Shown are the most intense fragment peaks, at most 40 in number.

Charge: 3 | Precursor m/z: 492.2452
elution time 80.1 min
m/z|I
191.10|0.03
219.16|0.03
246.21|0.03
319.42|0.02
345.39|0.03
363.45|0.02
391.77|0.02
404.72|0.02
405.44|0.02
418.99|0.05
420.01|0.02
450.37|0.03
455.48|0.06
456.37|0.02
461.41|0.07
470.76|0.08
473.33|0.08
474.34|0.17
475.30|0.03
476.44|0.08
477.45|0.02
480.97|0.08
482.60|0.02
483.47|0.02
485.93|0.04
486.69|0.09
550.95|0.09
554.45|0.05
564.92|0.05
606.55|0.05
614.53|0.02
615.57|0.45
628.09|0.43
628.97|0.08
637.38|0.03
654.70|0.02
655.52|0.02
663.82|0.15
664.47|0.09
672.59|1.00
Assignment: MNEDFLFKFQR (70%)
Precursor neutral mass: 1473.714 Da
Ions assigned:
ion	m/z
b2	246.21
y5(2+)	363.45
y3	450.37
b4-NH3	473.33
y8(2+)	550.95
y9(2+)	615.57
b5	637.38
y10-NH3(2+) or y10-H2O(2+)	663.82
y10(2+)	672.59

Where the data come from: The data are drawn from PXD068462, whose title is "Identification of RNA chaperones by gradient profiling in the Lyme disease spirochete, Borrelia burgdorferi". The sample analysed here came from Borreliella burgdorferi. Gradient profiling of Borrelia burgdorferi lysate on a glycerol gradient to find RNA-binding proteins that co-sediment with small RNAs and nascent mRNAs. Proteins in each gradient fraction of one lysate were identified by label-free LC-MS/MS; candidate proteins were then tested for RNA chaperone activity in vitro. Recorded for this sample: run type: fraction series; strain: B31-5A4; material: cell lysate; medium: BSK-II medium; extract: glycerol gradient 10-40% fraction; fraction: fraction 5. The enzyme used for digestion was trypsin. Data were collected with CID fragmentation on LTQ Orbitrap Velos. Fragment m/z values are accurate only to about 0.5.